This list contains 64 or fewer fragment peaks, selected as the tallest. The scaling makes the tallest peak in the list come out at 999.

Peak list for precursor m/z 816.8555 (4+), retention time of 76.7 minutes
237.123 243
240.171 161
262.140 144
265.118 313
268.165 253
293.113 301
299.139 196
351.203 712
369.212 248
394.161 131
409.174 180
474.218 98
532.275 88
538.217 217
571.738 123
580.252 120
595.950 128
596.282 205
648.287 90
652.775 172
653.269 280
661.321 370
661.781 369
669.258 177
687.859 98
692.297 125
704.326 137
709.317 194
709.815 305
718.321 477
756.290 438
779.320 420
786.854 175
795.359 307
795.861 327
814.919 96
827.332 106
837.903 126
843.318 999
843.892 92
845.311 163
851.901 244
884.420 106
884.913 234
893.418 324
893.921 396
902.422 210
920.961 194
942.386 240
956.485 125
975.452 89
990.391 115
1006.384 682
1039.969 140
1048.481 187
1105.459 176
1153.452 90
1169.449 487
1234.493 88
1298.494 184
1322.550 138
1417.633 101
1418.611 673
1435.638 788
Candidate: QASADHPWHEYIPGITYEYYSSMEM[+15.9949]DK (98%)
Formula: C146H202N34O48S2
Theoretical neutral mass: 3263.3852 Da
Intensity explained: 79%
Bond coverage: 15 of 26
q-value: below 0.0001
Order taken from the database: Q1-E10, P13-G14, D26-K27
Fragment assignments: 237.123 (int(TY-CO)); 262.140 (y2); 265.118 (int(TY)); 268.165 (int(IPG)); 293.113 (int(EY)); 369.212 (int(PGIT)); 394.161 (int(TYE)); 409.174 (y3); 474.218 (y4-CH4SO); 532.275 (int(PGITY)); 538.217 (y4); 571.738 (b10-NH3++); 580.252 (b10++); 652.775 (b11-H2O++); 653.269 (b11-NH3++); 661.321 (int(PGITYE)); 661.781 (b11++); 669.258 (y5); 692.297 (y6-CH4SO); 709.317 (b12-H2O++); 709.815 (b12-NH3++); 718.321 (b12++); 756.290 (y6); 779.320 (y7-CH4SO); 786.854 (b14-NH3++); 795.359 (b14++); 795.861 (b14++ isotope); 843.318 (y7); 851.901 (b15++); 893.418 (b16-H2O++); 893.921 (b16-NH3++); 902.422 (b16++); 942.386 (y8-CH4SO); 975.452 (b17-NH3++); 1006.384 (y8); 1039.969 (b18-NH3++); 1048.481 (b18++); 1169.449 (y9); 1234.493 (y10-CH4SO); 1298.494 (y10); 1322.550 (b11); 1417.633 (b12-H2O); 1418.611 (b12-NH3); 1435.638 (b12)

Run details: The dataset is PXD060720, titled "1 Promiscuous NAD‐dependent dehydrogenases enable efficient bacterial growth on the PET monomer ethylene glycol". Material from Paracoccus denitrificans SD1 was analysed. Proteins were proteolysed with trypsin. Fragmentation: HCD; instrument: Orbitrap Exploris 480.